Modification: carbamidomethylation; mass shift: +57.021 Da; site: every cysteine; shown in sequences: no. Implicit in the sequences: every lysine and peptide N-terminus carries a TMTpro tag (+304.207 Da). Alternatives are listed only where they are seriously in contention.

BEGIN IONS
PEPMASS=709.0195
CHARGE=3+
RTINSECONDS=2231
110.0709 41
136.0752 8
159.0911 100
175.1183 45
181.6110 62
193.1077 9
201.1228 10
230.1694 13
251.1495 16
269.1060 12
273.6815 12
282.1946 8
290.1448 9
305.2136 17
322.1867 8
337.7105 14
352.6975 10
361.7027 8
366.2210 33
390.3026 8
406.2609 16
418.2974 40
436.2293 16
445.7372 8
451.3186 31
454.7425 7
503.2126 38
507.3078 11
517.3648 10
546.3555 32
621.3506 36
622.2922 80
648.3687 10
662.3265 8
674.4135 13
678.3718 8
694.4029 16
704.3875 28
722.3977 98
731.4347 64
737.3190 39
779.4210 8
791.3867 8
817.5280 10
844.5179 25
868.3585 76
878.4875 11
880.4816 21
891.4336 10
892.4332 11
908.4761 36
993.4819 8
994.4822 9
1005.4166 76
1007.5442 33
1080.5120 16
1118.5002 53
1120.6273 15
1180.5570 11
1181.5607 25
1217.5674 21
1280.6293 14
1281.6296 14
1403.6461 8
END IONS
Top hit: TTNTWVLHMDGENFR - 0.99
Chemical formula: C87[13C]7H142N24[15N]2O28S
Matched intensity: 61%
Bonds covered: 13 of 14
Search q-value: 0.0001
Protein match: Fas apoptotic inhibitory molecule 1 (FAIM, Q9NVQ4)
Neutral mass: 2124.037 Da
Order not fixed by the main ion series: G11-E12
Ion assignments: 175.1183 y1, 322.1867 y2, 436.2293 y3, 622.2922 y5, 737.3190 y6, 868.3585 y7, 1005.4166 y8, 503.2126 y8(2+), 1118.5002 y9, 1217.5674 y10, 1403.6461 y11, 406.2609 b1, 507.3078 b2, 621.3506 b3, 722.3977 b4, 908.4761 b5, 1007.5442 b6, 1120.6273 b7, 704.3875 b4-H2O, 694.4029 a4, 880.4816 a5, 251.1495 LH internal, 269.1060 HM internal, 110.0709 imm H, 159.0911 imm W, 305.2136 intact tag
Looks chimeric with: LQQGIVTSTTQQMIDR, charge 3, m/z 708.38; its peaks: 290.1448 y2, 546.3555 b2, 662.3265 y5, 674.4135 b3, 731.4347 b4, 844.5179 b5, 891.4336 y7, 1180.5570 y10

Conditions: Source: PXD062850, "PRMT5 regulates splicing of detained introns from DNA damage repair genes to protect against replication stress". Species of origin: Homo sapiens. The sample: material: Merkel cell carcinoma cells. The proteins underwent trypsin digestion. The mass spectrometer used was Orbitrap Eclipse, with HCD as the fragmentation method.